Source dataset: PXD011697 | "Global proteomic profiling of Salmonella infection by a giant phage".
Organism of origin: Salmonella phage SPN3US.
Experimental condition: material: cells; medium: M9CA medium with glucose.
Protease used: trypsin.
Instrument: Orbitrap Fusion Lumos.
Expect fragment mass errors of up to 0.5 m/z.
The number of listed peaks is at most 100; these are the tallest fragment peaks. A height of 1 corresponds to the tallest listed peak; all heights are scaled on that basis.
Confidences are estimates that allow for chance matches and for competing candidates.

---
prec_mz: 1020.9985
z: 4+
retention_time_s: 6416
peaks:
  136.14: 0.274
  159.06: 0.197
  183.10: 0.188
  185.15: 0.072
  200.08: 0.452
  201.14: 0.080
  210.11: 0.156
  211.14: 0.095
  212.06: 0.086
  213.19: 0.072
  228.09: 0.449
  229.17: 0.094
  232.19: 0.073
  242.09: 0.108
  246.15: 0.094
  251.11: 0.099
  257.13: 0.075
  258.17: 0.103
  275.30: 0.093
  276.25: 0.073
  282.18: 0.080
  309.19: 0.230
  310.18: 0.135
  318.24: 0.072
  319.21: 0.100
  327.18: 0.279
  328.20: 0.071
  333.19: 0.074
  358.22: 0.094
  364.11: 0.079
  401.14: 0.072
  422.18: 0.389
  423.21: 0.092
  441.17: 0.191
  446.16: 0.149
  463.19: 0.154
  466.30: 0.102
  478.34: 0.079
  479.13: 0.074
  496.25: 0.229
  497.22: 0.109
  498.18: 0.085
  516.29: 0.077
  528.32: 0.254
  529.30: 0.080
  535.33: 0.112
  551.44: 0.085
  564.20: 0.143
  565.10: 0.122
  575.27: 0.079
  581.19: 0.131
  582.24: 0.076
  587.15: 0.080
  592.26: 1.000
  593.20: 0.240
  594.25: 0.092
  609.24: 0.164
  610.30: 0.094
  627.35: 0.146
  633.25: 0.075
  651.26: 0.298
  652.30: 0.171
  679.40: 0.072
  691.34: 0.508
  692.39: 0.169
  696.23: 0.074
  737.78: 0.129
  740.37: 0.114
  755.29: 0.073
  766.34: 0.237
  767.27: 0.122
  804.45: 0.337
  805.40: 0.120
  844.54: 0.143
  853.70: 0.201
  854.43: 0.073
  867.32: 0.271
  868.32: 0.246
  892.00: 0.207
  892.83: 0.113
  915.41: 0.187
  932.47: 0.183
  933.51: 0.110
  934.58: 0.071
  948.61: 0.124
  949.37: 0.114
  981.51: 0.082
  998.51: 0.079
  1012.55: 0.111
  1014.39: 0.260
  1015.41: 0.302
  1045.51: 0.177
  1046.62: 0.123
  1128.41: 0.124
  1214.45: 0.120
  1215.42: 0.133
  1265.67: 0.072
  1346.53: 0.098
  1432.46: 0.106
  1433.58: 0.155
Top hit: QVVPDYEHLKDAYELLWEM[Oxidation]PNNDGYLQLVGIM[Oxidation]QK
Chance of being right: 90%
Modifications: oxidation on M19 and oxidation on M32
Molecular formula: C184H278N44O57S2
Theoretical neutral mass: 4079.9649 Da
Precursor mass error: +0.0 ppm
Intensity explained: 41%
Bonds covered: 11 of 33
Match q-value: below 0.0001
Residues whose order the peaks leave open: Q1-V2, P4-E14, L15-D23, G24-Y25, M32-K34
Assignments: imm. Y = 136.14; imm. W = 159.06; a(2)+ = 200.08; b(2)-H2O+ = 210.11; b(2)+ = 228.09; y(2)-H2O+ = 257.13; b(3)-H2O+ = 309.19; b(3)+ = 327.18; y(3)+ = 422.18; y(3)+ 13C = 423.21; y(4)+ = 535.33; y(5)-NH3+ = 575.27; y(5)+ = 592.26; y(5)+ 13C = 593.20; y(11)++ = 633.25; y(6)+ = 691.34; y(6)+ 13C = 692.39; y(7)+ = 804.45; y(7)+ 13C = 805.40; b(14)++ = 844.54; y(8)-NH3+ = 915.41; y(8)+ = 932.47; y(8)+ 13C = 933.51; y(9)+ = 1045.51; y(9)+ 13C = 1046.62; y(11)+ = 1265.67